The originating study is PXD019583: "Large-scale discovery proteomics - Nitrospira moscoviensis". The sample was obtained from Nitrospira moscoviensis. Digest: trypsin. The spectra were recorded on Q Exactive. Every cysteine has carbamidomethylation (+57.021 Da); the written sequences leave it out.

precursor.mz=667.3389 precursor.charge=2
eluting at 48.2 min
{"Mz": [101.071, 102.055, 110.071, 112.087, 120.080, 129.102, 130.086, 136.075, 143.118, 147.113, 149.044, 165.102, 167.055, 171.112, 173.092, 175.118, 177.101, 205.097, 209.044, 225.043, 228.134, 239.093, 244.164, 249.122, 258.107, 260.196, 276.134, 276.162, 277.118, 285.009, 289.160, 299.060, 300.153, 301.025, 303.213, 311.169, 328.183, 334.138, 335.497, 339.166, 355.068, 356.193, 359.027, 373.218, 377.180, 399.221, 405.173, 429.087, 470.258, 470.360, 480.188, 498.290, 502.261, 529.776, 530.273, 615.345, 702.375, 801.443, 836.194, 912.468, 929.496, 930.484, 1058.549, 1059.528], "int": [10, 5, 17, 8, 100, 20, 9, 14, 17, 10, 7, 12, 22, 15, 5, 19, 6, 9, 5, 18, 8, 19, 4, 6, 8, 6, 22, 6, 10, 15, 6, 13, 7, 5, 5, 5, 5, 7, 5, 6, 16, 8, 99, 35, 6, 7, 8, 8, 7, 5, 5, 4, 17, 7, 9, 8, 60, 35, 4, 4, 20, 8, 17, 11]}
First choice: AGFEQVSIEPTR, high
Mods: none | Elemental formula: C58H92N16O20 | Precursor error: -3.1 ppm | Intensity explained: 51% | Bonds covered: 9 of 11 | Residues whose order the peaks leave open: A1-F3
Explained peaks: 120.08: immonium F, 702.38: y6, 373.22: y3, 801.44: y7, 276.13: b3, 929.50: y8, 175.12: y1, 502.26: y4, 1058.55: y9, 277.12: internal-FE, 101.07: a2, 530.27: y9^2+ 13C, 205.10: internal-GF, 615.35: y5, 258.11: internal-EQ, 356.19: y3-17, 405.17: b4, 112.09: immonium R-17, 228.13: internal-QV, 529.78: y9^2+, 334.14: internal-GFE, 276.16: y2, 177.10: internal-GF-28, 249.12: internal-FE-28, 377.18: a4, 102.06: immonium E, 912.47: y8-17